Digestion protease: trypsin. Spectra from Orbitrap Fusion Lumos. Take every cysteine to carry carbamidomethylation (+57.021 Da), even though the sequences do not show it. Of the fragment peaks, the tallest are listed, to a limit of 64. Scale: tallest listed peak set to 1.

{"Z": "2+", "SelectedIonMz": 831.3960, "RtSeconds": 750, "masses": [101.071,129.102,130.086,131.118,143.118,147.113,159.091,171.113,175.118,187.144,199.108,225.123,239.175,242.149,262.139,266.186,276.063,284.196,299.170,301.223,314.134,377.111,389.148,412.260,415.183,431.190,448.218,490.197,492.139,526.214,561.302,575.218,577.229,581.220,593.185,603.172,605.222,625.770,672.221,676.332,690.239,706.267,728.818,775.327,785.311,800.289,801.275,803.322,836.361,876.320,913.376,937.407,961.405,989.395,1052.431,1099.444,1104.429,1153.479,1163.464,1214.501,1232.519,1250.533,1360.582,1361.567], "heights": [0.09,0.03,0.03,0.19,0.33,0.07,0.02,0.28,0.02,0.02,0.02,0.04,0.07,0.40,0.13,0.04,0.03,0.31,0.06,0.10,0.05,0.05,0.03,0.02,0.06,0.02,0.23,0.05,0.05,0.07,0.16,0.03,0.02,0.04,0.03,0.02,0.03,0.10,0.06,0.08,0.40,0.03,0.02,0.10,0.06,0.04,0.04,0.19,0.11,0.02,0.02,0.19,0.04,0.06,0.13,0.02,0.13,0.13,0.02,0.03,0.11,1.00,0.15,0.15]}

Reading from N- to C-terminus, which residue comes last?
That is lysine (K).

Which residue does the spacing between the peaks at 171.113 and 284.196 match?
Between the peaks lies a gap of 113.083, matching leucine or isoleucine (L/I), for which the residue mass is 113.084.

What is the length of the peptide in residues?
Residues: 14.

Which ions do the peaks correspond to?
1250.533 is y10, 242.149 is internal-LQ, 690.239 is internal-PTDTCD, 143.118 is a2, 284.196 is b3, 171.113 is b2, 448.218 is y3, 937.407 is y7, 561.302 is y4, 1360.582 is y11-H2O, 1361.567 is y11-NH3, 1052.431 is y8, 1153.479 is y9, 262.139 is y2, 836.361 is y6, 1232.519 is y10-H2O, 625.770 is y10^2, 101.071 is imm Q, 676.332 is y5, 147.113 is y1, 415.183 is internal-PTDT, 314.134 is internal-PTD, 492.139 is internal-DTCD, 377.111 is internal-DTC, 490.197 is internal-TCDI, 266.186 is b3-H2O, 129.102 is y1-H2O, 130.086 is y1-NH3, 276.063 is internal-CD, 389.148 is internal-CDI, 159.091 is imm W, 199.108 is internal-PT, 431.190 is y3-NH3

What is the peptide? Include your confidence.
1. GILQPTDTCDIWDK [near certain]

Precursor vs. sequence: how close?
Error +0.5 ppm vs. calculated m/z 831.3956.

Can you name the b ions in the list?
b2 and b3.

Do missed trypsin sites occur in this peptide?
None.